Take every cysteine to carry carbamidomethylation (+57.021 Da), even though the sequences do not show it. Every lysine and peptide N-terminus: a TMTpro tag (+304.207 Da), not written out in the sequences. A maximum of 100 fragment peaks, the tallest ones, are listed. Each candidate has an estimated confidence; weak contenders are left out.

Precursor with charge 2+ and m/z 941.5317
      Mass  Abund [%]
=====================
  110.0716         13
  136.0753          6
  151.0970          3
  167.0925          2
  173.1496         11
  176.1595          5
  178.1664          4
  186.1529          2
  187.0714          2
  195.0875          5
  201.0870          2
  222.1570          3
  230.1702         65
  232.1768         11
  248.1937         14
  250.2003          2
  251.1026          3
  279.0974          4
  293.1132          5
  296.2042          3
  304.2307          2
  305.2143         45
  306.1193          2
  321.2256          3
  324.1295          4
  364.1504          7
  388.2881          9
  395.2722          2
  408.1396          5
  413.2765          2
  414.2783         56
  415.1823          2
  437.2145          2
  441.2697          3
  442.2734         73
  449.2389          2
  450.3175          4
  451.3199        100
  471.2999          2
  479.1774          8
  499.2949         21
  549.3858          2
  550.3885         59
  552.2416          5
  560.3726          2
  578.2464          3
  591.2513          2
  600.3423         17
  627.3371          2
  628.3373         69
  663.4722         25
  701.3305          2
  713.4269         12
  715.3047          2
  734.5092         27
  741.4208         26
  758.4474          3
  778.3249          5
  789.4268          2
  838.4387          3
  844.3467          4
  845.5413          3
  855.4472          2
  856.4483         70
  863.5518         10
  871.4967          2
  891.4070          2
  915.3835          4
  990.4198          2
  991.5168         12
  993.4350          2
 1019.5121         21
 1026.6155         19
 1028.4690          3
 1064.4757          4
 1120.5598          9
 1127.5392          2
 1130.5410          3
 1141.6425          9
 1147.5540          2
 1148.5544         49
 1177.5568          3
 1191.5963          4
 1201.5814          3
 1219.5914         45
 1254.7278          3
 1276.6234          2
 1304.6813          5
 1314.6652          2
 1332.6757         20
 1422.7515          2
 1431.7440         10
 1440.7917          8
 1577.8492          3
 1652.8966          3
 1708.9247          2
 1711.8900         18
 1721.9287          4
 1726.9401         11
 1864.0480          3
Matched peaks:
451.3199 y1
442.2734 b1
856.4483 b5
628.3373 b3
550.3885 y2
414.2783 a1
1148.5544 b7
1219.5914 b8
305.2143 whole tag
734.5092 y4
741.4208 b4
663.4722 y3
499.2949 b2
1019.5121 b6
1332.6757 b9
1026.6155 y6
600.3423 a3
110.0716 imm. H
713.4269 a4
991.5168 a6
863.5518 y5
1431.7440 b10
1120.5598 a7
1141.6425 y7
1440.7917 y10
479.1774 internal DYEA
364.1504 internal YEA
136.0753 imm. Y
293.1132 internal YE
1304.6813 a9
408.1396 internal DYE
1191.5963 a8
279.0974 internal DY
1130.5410 b7-H2O
1254.7278 y8
251.1026 internal DY-CO
1201.5814 b8-H2O
838.4387 b5-H2O
845.5413 y5-H2O
415.1823 internal GEID
187.0714 internal GE
471.2999 a2
201.0870 internal EA
1314.6652 b9-H2O
Leading candidate: HGEIDYEAIVK
ID confidence: 0.99
Not ruled out: -
Mods: only the fixed ones; Molecular formula: C73[13C]14H138N16[15N]4O25; Precursor error: -0.2 ppm; Explained intensity: 77%; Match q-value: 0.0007; Taxon: Homo sapiens; Neutral mass: 1881.049 Da

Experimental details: The biological material was derived from Homo sapiens. Protein cleavage by trypsin.